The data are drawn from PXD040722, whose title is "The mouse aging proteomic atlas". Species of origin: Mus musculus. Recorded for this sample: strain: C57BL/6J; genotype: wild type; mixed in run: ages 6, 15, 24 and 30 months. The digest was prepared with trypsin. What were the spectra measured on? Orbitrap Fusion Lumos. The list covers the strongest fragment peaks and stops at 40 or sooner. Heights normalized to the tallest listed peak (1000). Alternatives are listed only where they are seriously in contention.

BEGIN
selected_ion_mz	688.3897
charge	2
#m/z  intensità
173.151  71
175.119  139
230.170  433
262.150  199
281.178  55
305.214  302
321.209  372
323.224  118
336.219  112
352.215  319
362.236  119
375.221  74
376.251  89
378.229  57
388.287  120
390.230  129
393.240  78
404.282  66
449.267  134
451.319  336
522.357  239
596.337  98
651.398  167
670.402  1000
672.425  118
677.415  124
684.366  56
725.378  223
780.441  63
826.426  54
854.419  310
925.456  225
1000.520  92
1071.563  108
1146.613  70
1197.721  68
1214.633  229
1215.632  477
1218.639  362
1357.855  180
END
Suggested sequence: [+304.2071]-GSFEEAK[+304.2071] (confident, 99%)
Chemical formula: C49[13C]14H100N10[15N]4O19 | Explained intensity: 30% | Cleavages seen: 6 of 6 | Order not shown by the fragments: none
Peak assignments: 451.32 y1 | 854.42 b5 | 305.21 tag ion | 522.36 y2 | 925.46 b6 | 725.38 b4 | 651.40 y3 | 449.27 b2 | 362.24 b1 | 596.34 b3 | 780.44 y4 | 826.43 a5